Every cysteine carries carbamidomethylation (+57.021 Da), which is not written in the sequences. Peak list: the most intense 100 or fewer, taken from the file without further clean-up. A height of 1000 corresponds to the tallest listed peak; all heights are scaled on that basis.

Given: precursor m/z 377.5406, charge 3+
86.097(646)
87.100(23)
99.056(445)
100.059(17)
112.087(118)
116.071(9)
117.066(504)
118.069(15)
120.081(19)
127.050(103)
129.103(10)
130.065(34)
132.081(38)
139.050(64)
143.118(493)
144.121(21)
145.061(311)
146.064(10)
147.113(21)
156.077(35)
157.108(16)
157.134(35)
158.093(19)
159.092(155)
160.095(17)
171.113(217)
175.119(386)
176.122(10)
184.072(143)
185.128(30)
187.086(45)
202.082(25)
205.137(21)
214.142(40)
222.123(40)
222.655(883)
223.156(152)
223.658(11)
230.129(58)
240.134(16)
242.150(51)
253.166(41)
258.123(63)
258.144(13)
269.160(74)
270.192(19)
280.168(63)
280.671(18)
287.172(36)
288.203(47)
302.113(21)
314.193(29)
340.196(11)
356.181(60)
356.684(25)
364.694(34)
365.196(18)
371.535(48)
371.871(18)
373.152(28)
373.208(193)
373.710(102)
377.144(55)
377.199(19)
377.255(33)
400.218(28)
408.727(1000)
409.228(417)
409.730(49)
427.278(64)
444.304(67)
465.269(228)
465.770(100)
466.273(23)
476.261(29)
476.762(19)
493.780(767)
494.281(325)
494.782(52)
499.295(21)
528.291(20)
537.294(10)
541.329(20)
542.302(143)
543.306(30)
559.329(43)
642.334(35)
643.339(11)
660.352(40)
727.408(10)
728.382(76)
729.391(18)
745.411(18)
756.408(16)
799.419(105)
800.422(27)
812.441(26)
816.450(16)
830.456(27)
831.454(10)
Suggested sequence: GSGIAWDLRR (99%)
Modifications: none
Monoisotopic mass: 1129.5992 Da
Bonds covered: 8 of 9
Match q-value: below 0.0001
Protein match: NADH-quinone oxidoreductase subunit D (nuoD, Q9A6X4)
Peak identities:
86.097,Imm-L/I
87.100,Imm-L/I M+1
112.087,Imm-R-NH3
117.066,a2
118.069,a2 M+1
127.050,b2-H2O
143.118,int. GI-CO
144.121,int. GI-CO M+1
145.061,b2
146.064,b2 M+1
157.108,y1-H2O
157.134,int. IA-CO
158.093,y1-NH3
159.092,Imm-W
160.095,Imm-W M+1
171.113,int. GI
175.119,y1
176.122,y1 M+1
184.072,b3-H2O
185.128,int. IA
202.082,b3
214.142,y3-NH3++
222.655,y3++
223.156,y3++ M+1
223.658,y3++ M+2
230.129,int. AW-CO
240.134,int. SGI-H2O
242.150,int. GIA
258.123,int. AW
258.144,int. SGI
270.192,int. LR
280.168,y4++
280.671,y4++ M+1
302.113,int. WD
314.193,y2-NH3
364.694,y5-NH3++
365.196,y5-NH3++ M+1
371.535,p-H2O+++
371.871,p-H2O+++ M+1
373.152,int. AWD
373.208,y5++
373.710,y5++ M+1
400.218,y6-NH3++
408.727,y6++
409.228,y6++ M+1
409.730,y6++ M+2
427.278,y3-NH3
444.304,y3
465.269,y7++
465.770,y7++ M+1
466.273,y7++ M+2
493.780,y8++
494.281,y8++ M+1
494.782,y8++ M+2
528.291,y9-H2O++
537.294,y9++
542.302,y4-NH3
543.306,y4-NH3 M+1
559.329,y4
728.382,y5-NH3
729.391,y5-NH3 M+1
745.411,y5
799.419,y6-NH3
800.422,y6-NH3 M+1
816.450,y6

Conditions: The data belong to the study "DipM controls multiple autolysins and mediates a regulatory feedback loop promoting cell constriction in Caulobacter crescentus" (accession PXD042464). The sample analysed here came from Caulobacter vibrioides. Conditions of this sample: strain: NA1000 derivative; material: cells; extract: anti-FLAG co-immunoprecipitation after formaldehyde crosslinking. Peptides were generated by digestion with trypsin. Measured on Q Exactive Plus (HCD).